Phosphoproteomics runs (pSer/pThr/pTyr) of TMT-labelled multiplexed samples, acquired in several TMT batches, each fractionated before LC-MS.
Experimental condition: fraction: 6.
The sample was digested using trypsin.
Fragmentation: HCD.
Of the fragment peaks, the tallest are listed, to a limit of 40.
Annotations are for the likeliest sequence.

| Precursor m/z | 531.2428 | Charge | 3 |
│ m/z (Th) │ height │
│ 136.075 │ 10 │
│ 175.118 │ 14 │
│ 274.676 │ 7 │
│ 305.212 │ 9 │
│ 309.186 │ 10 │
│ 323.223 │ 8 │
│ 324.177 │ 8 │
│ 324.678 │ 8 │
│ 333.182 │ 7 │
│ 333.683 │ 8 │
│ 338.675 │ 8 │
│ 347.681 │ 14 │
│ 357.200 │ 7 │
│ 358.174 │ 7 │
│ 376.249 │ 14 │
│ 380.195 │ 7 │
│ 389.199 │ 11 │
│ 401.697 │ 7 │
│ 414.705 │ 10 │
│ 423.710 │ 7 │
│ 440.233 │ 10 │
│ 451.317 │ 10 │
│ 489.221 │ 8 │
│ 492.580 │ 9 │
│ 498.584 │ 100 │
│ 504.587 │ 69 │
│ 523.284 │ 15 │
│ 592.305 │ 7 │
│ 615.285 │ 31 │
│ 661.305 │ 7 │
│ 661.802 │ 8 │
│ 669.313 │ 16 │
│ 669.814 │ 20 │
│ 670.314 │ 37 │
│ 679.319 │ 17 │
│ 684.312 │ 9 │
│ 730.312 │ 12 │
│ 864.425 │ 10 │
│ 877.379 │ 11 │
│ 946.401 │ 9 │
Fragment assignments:
y1 175.118
y4 615.285
y5 730.312
y6 877.379
b2++ 274.676
b3++ 358.174
b5++ 489.221
y7-H3PO4 946.401
b3-H3PO4++ 309.186
b5-H3PO4++ 440.233
prec-H3PO4+++ 498.584
immonium Y 136.075
cleaved tag 305.212
Proposed peptides:
  [TMTpro]-SRS[Phospho]FDYNYR (prob. 95%)
Modified residues: a TMTpro tag on the N-terminus and phosphorylation on S3
Calculated monoisotopic mass: 1590.7153 Da
Precursor error: -5.5 ppm
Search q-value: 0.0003
Precursor neutral mass: 1590.707 Da